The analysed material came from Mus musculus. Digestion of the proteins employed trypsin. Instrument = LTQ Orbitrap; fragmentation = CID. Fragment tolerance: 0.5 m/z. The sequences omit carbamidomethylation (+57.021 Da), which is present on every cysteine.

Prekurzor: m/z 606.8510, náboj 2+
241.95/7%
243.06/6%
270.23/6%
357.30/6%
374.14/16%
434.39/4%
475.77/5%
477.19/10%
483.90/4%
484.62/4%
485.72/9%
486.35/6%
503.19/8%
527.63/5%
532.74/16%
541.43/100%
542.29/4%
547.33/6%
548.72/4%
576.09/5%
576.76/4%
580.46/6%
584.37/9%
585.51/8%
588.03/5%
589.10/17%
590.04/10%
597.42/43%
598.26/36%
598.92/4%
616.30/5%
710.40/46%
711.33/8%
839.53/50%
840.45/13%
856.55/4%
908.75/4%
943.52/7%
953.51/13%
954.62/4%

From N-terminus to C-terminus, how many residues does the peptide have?
It has 10 residues.

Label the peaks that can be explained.
m/z 374.14: y3 +NQL
m/z 503.19: y4 +E
m/z 616.30: y5 +L
m/z 943.52: y8 +VDI
m/z 270.23: b2 +IR
m/z 597.42: b5 +VDI
m/z 710.40: b6 +L
m/z 839.53: b7 +E
m/z 953.51: b8 +N
m/z 477.19: b8(2+)
m/z 580.46: b5-NH3
m/z 541.43: b9(2+) or y9-H2O(2+)
m/z 840.45: b7 iso1
m/z 954.62: b8 iso1

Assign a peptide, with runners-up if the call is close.
#1 IRVDILENQL, probability 0.99

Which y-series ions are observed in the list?
y3, y4, y5 and y8.

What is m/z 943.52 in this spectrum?
m/z 943.52 is y8: the last 8 residues (VDILENQL), charge 1+.

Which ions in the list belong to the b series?
b2, b5, b6, b7 and b8.

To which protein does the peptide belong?
Glutathione S-transferase Mu 7 (Gstm7, Q80W21), residues 95 to 104.